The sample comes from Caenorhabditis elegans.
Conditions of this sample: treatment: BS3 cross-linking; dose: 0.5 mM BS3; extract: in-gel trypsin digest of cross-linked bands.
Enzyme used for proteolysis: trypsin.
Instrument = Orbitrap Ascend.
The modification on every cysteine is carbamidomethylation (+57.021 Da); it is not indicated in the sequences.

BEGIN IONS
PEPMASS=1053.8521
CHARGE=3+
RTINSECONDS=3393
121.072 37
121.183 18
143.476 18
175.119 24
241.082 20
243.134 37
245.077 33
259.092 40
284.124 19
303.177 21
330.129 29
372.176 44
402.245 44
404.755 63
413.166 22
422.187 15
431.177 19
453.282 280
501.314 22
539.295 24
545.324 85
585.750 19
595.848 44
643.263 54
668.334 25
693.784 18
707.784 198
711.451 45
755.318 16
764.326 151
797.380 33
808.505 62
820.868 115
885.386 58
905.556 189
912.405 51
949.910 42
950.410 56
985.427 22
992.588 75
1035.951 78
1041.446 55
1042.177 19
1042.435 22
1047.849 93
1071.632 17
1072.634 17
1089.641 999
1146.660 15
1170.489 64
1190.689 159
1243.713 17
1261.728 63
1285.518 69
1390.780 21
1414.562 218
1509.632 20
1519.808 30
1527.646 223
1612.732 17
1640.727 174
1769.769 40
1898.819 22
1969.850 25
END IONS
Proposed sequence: unidentified